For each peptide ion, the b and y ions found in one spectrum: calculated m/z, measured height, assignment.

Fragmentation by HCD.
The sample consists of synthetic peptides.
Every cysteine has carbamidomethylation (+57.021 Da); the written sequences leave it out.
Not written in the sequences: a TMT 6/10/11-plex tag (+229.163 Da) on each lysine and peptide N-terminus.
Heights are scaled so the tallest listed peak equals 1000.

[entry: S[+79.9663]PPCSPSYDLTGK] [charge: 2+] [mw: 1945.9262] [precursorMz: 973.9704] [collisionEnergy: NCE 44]
#1 376.276 (int. 640) y1
#2 397.169 (int. 700) b1
#3 433.297 (int. 1000) y2
#4 534.345 (int. 820) y3
#5 647.429 (int. 730) y4
#6 762.456 (int. 230) y5
#7 775.890 (int. 30) y12^2
#8 925.519 (int. 120) y6
#9 1012.551 (int. 70) y7
#10 1109.604 (int. 220) y8
#11 1196.636 (int. 70) y9
#12 1356.667 (int. 30) y10
#13 1453.719 (int. 50) y11

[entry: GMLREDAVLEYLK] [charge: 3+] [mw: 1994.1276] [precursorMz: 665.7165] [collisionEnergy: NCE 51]
#1 287.192 (int. 250) b1
#2 344.212 (int. 190) b4^2
#3 376.276 (int. 590) y1
#4 391.237 (int. 40) y4^2
#5 408.734 (int. 70) b5^2
#6 418.232 (int. 660) b2
#7 466.247 (int. 1000) b6^2
#8 489.360 (int. 250) y2
#9 501.766 (int. 200) b7^2
#10 531.316 (int. 430) b3
#11 551.300 (int. 130) b8^2
#12 607.842 (int. 50) b9^2
#13 652.423 (int. 160) y3
#14 672.363 (int. 50) b10^2
#15 687.417 (int. 40) b4
#16 781.466 (int. 60) y4
#17 816.460 (int. 40) b5
#18 894.550 (int. 30) y5
#19 931.487 (int. 330) b6
#20 1002.524 (int. 80) b7
#21 1101.592 (int. 50) b8
#22 1214.677 (int. 20) b9
#23 1343.719 (int. 20) b10

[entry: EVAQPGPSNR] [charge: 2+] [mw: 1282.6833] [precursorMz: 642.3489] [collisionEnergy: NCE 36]
#1 175.119 (int. 780) y1
#2 359.213 (int. 410) b1
#3 458.281 (int. 300) b2
#4 473.247 (int. 60) y4
#5 529.318 (int. 460) b3
#6 627.321 (int. 690) y6
#7 657.377 (int. 1000) b4
#8 754.430 (int. 40) b5
#9 755.379 (int. 100) y7
#10 811.451 (int. 240) b6
#11 826.417 (int. 370) y8
#12 925.485 (int. 430) y9
#13 995.536 (int. 30) b8

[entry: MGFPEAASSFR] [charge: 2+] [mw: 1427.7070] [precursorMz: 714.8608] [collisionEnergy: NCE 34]
#1 175.119 (int. 610) y1
#2 322.187 (int. 80) y2
#3 361.211 (int. 600) b1
#4 409.219 (int. 70) y3
#5 418.232 (int. 520) b2
#6 432.714 (int. 30) y8^2
#7 496.251 (int. 70) y4
#8 565.301 (int. 1000) b3
#9 567.289 (int. 60) y5
#10 638.326 (int. 510) y6
#11 662.353 (int. 30) b4
#12 767.368 (int. 40) y7
#13 791.396 (int. 390) b5
#14 862.433 (int. 210) b6
#15 864.421 (int. 750) y8
#16 933.470 (int. 180) b7
#17 1011.489 (int. 110) y9
#18 1020.502 (int. 120) b8
#19 1068.511 (int. 450) y10
#20 1107.534 (int. 120) b9
#21 1254.603 (int. 100) b10

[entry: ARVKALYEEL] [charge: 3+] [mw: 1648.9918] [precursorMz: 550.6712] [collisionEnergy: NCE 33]
#1 132.102 (int. 762) y1
#2 229.158 (int. 95) b2^2
#3 261.145 (int. 95) y2
#4 390.187 (int. 48) y3
#5 457.321 (int. 143) b4^2
#6 492.840 (int. 95) b5^2
#7 549.382 (int. 381) b6^2
#8 630.913 (int. 429) b7^2
#9 695.435 (int. 952) b8^2
#10 759.956 (int. 1000) b9^2

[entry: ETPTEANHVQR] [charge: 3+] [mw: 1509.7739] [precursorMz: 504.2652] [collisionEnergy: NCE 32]
#1 175.119 (int. 230) y1
#2 270.156 (int. 350) y4^2
#3 303.178 (int. 270) y2
#4 327.178 (int. 140) y5^2
#5 359.213 (int. 130) b1
#6 362.696 (int. 180) y6^2
#7 402.246 (int. 600) y3
#8 427.217 (int. 50) y7^2
#9 460.260 (int. 1000) b2
#10 477.741 (int. 30) y8^2
#11 526.268 (int. 120) y9^2
#12 539.305 (int. 540) y4
#13 555.275 (int. 210) b8^2
#14 557.313 (int. 20) b3
#15 576.791 (int. 50) y10^2
#16 604.809 (int. 70) b9^2
#17 653.348 (int. 590) y5
#18 658.361 (int. 480) b4
#19 668.838 (int. 50) b10^2
#20 724.385 (int. 490) y6
#21 787.404 (int. 700) b5
#22 853.427 (int. 280) y7
#23 858.441 (int. 330) b6
#24 954.475 (int. 170) y8
#25 972.484 (int. 540) b7
#26 1051.528 (int. 50) y9

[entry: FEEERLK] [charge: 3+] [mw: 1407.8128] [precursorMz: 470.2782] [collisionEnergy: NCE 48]
#1 323.234 (int. 120) y3^2
#2 376.276 (int. 1000) y1
#3 377.239 (int. 630) b1
#4 387.755 (int. 180) y4^2
#5 452.277 (int. 40) y5^2
#6 460.737 (int. 50) b5^2
#7 489.360 (int. 530) y2
#8 506.281 (int. 750) b2
#9 516.798 (int. 30) y6^2
#10 635.324 (int. 380) b3
#11 764.366 (int. 160) b4

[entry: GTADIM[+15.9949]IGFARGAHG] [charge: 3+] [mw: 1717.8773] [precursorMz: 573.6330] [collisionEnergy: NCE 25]
#1 213.098 (int. 40) y2
#2 386.696 (int. 20) y8^2
#3 443.238 (int. 30) y9^2
#4 516.756 (int. 40) y10^2
#5 568.295 (int. 60) y6
#6 574.303 (int. 1000) b4
#7 687.387 (int. 90) b5
#8 715.363 (int. 30) y7
#9 753.900 (int. 90) b13^2
#10 772.385 (int. 100) y8
#11 834.423 (int. 60) b6
#12 885.469 (int. 50) y9